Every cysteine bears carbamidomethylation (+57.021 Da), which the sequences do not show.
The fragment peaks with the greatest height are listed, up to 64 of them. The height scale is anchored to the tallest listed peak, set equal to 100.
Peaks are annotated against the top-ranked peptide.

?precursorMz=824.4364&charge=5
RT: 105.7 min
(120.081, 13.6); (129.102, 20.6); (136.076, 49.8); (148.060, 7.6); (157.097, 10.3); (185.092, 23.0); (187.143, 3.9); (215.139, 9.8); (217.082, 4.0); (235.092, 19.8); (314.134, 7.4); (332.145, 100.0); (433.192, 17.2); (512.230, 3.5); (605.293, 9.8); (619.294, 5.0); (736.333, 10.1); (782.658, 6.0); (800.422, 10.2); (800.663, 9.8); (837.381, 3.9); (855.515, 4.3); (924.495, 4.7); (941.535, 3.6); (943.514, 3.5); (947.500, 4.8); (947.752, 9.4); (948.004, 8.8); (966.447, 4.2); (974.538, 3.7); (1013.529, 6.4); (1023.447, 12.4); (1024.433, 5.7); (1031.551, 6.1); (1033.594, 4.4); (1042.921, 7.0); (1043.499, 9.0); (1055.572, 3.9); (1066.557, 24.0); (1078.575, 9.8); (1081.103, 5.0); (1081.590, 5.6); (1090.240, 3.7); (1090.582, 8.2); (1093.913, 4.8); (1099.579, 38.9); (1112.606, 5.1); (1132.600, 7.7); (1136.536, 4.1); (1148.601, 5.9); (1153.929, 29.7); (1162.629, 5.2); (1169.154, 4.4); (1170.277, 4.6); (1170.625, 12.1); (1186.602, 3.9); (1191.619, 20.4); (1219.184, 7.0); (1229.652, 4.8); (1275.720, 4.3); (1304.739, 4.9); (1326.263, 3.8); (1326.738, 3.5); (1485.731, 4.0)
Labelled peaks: [(148.060, "y1 +E"), (235.092, "y2 +S"), (332.145, "y3 +P"), (433.192, "y4 +T"), (605.293, "b5"), (736.333, "b6 +M"), (837.381, "b7 +T"), (1023.447, "b9 +EG"), (512.230, "b9²⁺"), (1136.536, "b10 +I"), (619.294, "b11²⁺ +T"), (1066.557, "b28³⁺"), (1099.579, "b29³⁺ +V"), (1153.929, "b30³⁺ +Y"), (1191.619, "b31³⁺ +L"), (217.082, "y2-H2O"), (314.134, "y3-H2O"), (157.097, "int(PS-CO)"), (185.092, "int(PS)"), (187.143, "int(IT-CO)"), (215.139, "int(IT)"), (136.076, "immonium Y")]
Top hit: KM[Oxidation]TDIMTEGITIVEDINKRREPLPSLEAVYLITPSE
Assignment confidence: good
Runners-up: KMTDIM[Oxidation]TEGITIVEDINKRREPLPSLEAVYLITPSE (speculative)
Same sequence; the site is what is uncertain.
Intensity explained: 61%; Bond coverage: 14 of 35; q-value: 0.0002; Source protein: Syntaxin-binding protein 1 (STXBP1, P61764); Taxon: Homo sapiens; Measured neutral mass: 4117.146 Da

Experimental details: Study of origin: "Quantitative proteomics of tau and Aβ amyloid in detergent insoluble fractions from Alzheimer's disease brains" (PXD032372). The sample originates from Homo sapiens. Experimental condition: material: frontal cortex; clinical group: Alzheimer's disease. Digest: Lys-N. Instrument and fragmentation method: Orbitrap Eclipse, HCD.